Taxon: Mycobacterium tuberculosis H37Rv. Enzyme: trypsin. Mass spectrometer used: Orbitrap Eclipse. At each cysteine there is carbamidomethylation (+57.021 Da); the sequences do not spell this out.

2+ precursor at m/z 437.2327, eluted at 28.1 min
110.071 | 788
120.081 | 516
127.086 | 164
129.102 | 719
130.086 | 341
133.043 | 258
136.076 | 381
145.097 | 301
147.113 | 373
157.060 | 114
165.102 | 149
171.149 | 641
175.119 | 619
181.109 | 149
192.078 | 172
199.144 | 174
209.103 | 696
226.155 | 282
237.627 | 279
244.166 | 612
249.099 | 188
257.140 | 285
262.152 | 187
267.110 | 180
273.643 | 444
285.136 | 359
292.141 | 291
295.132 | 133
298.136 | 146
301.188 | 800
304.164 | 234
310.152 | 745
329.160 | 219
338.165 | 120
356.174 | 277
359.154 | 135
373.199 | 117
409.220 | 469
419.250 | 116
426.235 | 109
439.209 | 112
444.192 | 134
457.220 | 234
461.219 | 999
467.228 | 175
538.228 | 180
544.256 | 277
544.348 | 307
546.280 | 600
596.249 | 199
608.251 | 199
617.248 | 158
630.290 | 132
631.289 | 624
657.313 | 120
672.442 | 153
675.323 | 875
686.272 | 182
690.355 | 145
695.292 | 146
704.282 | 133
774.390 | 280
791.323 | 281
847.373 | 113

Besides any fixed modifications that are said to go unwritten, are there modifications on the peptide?
Nope.

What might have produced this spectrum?
1. VVEHFSR (confidence 0.99)

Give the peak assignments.
imm. H	110.071
imm. F	120.081
a2	171.149
y1	175.119
b2	199.144
y2	262.152
y4 2+	273.643
y5-H2O 2+	329.160
y5 2+	338.165
y3	409.220
y4	546.280
y5-H2O	657.313
y5	675.323
y6	774.390
Likely co-fragmented peptide: TAHFCSM[Oxidation]CGPK (3+), giving y1 147.113, y2 244.166, y3 301.188, b3 310.152, b4 457.220, y4 461.219, y5 608.251, b5 617.248, b6 704.282